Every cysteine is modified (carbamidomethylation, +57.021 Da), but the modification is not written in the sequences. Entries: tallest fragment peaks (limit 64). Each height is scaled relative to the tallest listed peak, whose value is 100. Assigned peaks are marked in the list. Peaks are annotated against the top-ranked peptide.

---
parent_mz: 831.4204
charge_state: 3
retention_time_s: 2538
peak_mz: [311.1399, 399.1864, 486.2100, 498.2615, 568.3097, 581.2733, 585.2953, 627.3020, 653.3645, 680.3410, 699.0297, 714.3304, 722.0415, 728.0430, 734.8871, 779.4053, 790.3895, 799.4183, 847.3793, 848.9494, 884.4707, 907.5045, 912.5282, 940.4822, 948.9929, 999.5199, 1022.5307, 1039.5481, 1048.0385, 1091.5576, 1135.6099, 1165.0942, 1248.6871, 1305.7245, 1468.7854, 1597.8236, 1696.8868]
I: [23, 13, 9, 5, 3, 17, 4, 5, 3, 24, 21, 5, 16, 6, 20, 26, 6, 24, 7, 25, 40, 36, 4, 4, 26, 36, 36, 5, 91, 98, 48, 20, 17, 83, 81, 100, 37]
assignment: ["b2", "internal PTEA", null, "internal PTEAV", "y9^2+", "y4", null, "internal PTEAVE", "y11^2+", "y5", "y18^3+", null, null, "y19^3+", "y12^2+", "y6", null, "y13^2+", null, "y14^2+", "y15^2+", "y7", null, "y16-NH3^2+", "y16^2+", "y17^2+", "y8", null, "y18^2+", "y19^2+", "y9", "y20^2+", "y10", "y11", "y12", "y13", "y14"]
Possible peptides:
1. YFSPTEAVEYGIIDKVVYNER	very high, 99%
Precursor error: +4.9 ppm
Matched intensity: 95%
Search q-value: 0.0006
Protein match: ATP-dependent Clp protease proteolytic subunit-related protein 4, chloroplastic (CLPR4, Q8LB10)
Protein positions: 268-288

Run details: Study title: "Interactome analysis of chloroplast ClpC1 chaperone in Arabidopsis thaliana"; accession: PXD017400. The sample was obtained from Arabidopsis thaliana. Sample conditions: material: rosette leaf, StrepTactin affinity eluate. The enzyme used for digestion was trypsin. The measurements were made on Q Exactive.